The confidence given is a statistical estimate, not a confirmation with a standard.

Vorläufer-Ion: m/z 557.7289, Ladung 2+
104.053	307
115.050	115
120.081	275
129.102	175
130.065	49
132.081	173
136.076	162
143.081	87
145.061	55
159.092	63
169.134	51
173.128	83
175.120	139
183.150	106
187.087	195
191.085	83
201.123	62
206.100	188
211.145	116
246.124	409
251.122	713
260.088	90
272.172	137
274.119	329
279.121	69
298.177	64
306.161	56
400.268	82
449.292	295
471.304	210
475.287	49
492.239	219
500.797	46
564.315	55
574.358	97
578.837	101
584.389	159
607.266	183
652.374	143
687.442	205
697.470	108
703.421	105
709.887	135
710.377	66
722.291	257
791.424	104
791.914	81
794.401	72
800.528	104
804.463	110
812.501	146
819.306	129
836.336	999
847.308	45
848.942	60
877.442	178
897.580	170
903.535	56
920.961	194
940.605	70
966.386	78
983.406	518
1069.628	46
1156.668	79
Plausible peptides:
* MFNDDWMR (secure, 99%)
Modified residues: none; Theoretical neutral mass: 1113.4372 Da; Explained intensity: 39%; Bond coverage: 7 of 7; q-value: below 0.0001; From protein: Cysteine synthase (Celly_2204, F0RFQ0); Residues: 313-320; Organism: Cellulophaga lytica; Precursor neutral mass: 1113.443 Da; Residues whose order the peaks leave open: none
Fragment annotation: immonium M (104.05), immonium F (120.08), immonium W (159.09), y1+ (175.12), a2+ (251.12), y2+ (306.16), y3+ (492.24), y4+ (607.27), y5+ (722.29), y6-NH3+ (819.31), y6+ (836.34), y7-NH3+ (966.39), y7+ (983.41)
Likely also present: SMPLLVSGAIK, 2+, precursor 558.33. Ions: y5+ (475.29), y6+ (574.36), y7+ (687.44), y8+ (800.53), y9+ (897.58)

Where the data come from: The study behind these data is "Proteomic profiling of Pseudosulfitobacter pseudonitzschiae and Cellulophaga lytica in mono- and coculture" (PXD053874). Organisms in this study: Cellulophaga lytica and Pseudosulfitobacter pseudonitzschiae. Sample details: material: cells from agar colonies; medium: RMAR agar (1.2% agar). The proteins had been digested by trypsin. MS/MS on Orbitrap Exploris 480, fragmentation by HCD.